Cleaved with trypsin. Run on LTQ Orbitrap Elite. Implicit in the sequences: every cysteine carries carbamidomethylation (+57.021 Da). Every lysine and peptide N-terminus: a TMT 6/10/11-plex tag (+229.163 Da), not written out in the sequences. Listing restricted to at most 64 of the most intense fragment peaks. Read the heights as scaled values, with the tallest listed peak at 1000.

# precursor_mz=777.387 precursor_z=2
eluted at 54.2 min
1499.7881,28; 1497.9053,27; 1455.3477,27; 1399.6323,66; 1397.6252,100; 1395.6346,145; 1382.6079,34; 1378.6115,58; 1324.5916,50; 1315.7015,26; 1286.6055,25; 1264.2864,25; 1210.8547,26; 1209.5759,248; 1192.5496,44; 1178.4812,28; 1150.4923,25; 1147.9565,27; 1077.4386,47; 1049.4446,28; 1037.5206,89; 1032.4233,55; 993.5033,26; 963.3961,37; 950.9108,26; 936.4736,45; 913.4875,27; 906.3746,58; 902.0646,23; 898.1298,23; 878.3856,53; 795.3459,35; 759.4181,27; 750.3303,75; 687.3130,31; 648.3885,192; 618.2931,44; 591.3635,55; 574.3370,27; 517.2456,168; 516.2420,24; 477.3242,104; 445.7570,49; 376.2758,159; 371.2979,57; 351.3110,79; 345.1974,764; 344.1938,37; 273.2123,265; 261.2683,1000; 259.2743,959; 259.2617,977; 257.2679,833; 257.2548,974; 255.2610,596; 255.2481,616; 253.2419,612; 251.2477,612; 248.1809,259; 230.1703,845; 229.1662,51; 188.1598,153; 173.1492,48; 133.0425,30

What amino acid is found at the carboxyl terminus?
Lysine, symbol K.

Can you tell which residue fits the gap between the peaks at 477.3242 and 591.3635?
The gap amounts to 114.0393; the matching residue is asparagine (N) at residue mass 114.0429.

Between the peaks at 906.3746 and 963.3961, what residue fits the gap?
The difference is 57.0215, which corresponds to glycine (G), residue mass 57.0215.

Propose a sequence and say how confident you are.
#1 N[+0.9840]GDTCQGNTK (confidence 99%)

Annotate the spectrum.
imm C(cam) at 133.0425, intact tag at 230.1703, b1 at 345.1974, y1 at 376.2758, y2 at 477.3242, b3 at 517.2456, y3-17 at 574.3370, y3 at 591.3635, b4 at 618.2931, y4 at 648.3885, y5-17 at 759.4181, a6 at 878.3856, b6 at 906.3746, y6 at 936.4736, b7 at 963.3961, y7 at 1037.5206, a8 at 1049.4446, b8 at 1077.4386, a9 at 1150.4923, b9 at 1178.4812, y9-17 at 1192.5496, y9 at 1209.5759